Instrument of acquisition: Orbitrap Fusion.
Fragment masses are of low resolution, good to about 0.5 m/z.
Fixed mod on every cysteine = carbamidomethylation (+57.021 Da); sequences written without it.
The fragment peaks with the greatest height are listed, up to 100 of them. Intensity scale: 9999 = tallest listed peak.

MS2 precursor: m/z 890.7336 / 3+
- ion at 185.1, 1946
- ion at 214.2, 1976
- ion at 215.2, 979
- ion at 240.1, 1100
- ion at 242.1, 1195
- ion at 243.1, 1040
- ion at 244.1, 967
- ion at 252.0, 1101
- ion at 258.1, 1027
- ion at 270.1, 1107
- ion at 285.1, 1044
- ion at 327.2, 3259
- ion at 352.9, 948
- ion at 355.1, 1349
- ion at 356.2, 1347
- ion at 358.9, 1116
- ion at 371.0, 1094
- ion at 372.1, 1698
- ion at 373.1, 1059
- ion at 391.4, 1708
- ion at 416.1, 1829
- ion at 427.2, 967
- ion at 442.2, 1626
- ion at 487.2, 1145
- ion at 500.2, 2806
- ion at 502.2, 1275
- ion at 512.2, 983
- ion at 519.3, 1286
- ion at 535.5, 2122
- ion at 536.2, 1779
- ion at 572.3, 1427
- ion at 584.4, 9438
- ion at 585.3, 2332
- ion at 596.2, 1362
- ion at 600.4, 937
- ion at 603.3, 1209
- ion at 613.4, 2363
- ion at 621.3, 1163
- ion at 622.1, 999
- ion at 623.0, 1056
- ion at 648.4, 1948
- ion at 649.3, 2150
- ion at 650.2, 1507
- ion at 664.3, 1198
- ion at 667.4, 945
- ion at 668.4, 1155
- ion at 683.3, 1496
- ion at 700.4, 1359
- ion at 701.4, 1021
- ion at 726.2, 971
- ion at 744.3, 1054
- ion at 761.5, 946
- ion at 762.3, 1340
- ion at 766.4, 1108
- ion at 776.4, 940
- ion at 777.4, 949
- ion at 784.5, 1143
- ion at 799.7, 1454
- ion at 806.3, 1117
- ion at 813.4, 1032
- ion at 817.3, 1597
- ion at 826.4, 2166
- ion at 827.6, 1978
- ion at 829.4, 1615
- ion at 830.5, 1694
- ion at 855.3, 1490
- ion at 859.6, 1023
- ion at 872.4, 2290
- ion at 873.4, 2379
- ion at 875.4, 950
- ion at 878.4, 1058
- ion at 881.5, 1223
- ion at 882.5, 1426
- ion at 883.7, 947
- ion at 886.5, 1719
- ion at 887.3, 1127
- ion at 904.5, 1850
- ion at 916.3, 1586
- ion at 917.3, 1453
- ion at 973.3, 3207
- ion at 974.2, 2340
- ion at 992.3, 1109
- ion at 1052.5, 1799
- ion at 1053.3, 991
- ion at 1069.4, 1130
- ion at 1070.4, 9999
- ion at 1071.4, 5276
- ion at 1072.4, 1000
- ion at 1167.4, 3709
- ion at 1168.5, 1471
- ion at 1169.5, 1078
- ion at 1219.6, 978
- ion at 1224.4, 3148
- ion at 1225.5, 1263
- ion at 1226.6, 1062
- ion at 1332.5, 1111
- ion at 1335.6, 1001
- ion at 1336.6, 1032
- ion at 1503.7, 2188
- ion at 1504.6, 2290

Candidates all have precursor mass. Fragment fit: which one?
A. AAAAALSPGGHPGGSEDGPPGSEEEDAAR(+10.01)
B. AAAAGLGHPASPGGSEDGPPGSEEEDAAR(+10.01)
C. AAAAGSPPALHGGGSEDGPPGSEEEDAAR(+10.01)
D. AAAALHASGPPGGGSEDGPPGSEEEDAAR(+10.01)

B, which is AAAAGLGHPASPGGSEDGPPGSEEEDAAR(+10.01).

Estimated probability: 99%
Marked peaks: 185.1 y1, 327.2 y3, 442.2 y4, 700.4 y6, 829.4 y7, 916.3 y8, 973.3 y9, 487.2 y9^2, 1070.4 y10, 1167.4 y11, 584.4 y11^2, 1224.4 y12, 214.2 b3, 285.1 b4, 512.2 b7, 649.3 b8, 817.3 b10, 904.5 b11, 1503.7 b18, 683.3 y6-17, 886.5 b11-18, 427.2 a6, 621.3 a8, 887.3 b11-18 M+1, 974.2 y9 M+1, 1071.4 y10 M+1, 1168.5 y11 M+1, 1225.5 y12 M+1, 1504.6 b18 M+1